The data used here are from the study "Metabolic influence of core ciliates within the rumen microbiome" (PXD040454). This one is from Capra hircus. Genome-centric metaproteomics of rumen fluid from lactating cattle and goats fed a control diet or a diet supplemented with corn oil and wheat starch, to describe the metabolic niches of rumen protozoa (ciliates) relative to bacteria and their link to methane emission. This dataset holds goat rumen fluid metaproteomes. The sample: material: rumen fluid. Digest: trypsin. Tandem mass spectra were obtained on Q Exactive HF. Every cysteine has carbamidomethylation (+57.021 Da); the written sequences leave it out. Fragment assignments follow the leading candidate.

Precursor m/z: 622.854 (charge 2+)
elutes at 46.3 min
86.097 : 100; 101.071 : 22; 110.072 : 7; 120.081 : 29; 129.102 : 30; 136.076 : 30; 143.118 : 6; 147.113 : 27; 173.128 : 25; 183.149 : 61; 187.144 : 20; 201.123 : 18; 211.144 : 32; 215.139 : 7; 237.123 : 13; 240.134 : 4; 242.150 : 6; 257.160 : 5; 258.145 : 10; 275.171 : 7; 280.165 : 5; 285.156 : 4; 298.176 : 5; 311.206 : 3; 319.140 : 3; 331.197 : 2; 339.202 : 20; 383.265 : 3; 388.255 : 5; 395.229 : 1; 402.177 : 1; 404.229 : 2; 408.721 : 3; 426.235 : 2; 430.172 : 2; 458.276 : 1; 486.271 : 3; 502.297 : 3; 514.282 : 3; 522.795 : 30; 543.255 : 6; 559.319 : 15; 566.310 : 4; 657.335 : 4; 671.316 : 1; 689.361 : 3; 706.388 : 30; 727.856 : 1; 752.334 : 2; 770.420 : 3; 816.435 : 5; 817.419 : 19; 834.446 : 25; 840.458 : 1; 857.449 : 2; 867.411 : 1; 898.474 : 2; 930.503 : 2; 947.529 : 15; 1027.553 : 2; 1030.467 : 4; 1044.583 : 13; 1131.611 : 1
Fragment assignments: 86.097 imm. L/I | 183.149 int. PL-CO | 211.144 int. PL | 706.388 y6+ | 129.102 y1-H2O+ | 522.795 y9++ | 120.081 imm. F | 147.113 y1+ | 173.128 a2+ | 834.446 y7+ | 101.071 imm. Q | 339.202 int. PLQ | 817.419 y7-NH3+ | 201.123 b2+ | 559.319 y5+ | 947.529 y8+ | 1044.583 y9+ | 258.145 y2-NH3+ | 275.171 y2+ | 242.150 int. LQ | 298.176 b3+ | 280.165 y5++ | 257.160 y2-H2O+ | 388.255 y3+ | 566.310 y10++ | 657.335 int. PLQFGN | 285.156 int. GNL | 514.282 y9-NH3++ | 502.297 y4+ | 319.140 int. FGN | 689.361 y6-NH3+ | 486.271 int. PLQF | 426.235 int. SPLQ | 930.503 y8-NH3+ | 1027.553 y9-NH3+ | 857.449 b8+ | 1131.611 y10+
Proposed peptide: LSPLQFGNLQK
Estimated probability: 99%
Could also be: none close
Calculated monoisotopic mass: 1243.6925 Da
Explained intensity: 82%
Bonds covered: 10 of 10
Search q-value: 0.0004
Precursor neutral mass: 1243.693 Da